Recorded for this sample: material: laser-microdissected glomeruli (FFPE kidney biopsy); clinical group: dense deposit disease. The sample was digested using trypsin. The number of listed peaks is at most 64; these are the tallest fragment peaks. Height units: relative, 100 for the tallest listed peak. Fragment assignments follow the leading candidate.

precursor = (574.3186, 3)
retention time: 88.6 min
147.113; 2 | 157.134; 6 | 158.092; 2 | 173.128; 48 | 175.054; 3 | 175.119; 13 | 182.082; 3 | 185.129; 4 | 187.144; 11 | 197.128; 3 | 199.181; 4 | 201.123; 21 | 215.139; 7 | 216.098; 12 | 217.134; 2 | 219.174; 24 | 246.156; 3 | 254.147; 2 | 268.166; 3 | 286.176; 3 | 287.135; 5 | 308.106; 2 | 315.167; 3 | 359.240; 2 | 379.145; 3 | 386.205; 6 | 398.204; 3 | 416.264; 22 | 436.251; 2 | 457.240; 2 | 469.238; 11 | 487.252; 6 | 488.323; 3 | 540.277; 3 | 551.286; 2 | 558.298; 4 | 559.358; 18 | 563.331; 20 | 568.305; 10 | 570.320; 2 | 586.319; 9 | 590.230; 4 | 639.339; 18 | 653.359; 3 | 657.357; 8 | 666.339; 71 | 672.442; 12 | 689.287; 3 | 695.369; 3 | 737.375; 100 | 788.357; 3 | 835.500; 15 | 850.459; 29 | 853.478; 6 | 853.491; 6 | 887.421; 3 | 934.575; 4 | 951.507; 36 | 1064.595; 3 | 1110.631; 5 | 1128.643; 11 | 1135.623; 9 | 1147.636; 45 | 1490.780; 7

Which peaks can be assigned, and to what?
y1	175.119
y2	246.156
y3	359.240
y4	416.264
y5	563.331
y6	666.339
y7	737.375
y8	850.459
y9	951.507
y10	1064.595
y11	1135.623
b2	201.123
b3	315.167
b5	487.252
b6	586.319
b7	657.357
y1-NH3	158.092
b4-H2O	398.204
b5-H2O	469.238
b9-H2O	853.478
a2	173.128
int. AI-CO	157.134
int. AC	175.054
int. AI	185.129
int. IT-CO	187.144
int. IT-H2O	197.128
int. IT	215.139
int. NT	216.098
int. AIT-H2O	268.166
int. AIT	286.176
int. NTA	287.135
int. CFG	308.106
int. ACFG	379.145
int. VNTA	386.205

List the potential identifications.
  TVNTAVAITLACFGLAR: very strong, 99%

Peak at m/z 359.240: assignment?
The ion observed at m/z 359.240 is y3. It represents the last 3 residues (LAR), charge 1+.

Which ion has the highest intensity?
Assignment for m/z 737.375: y7, i.e. the last 7 residues (ACFGLAR), charge 1+.

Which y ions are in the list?
y1, y2, y3, y4, y5, y6, y7, y8, y9, y10 and y11.

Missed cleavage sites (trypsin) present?
No.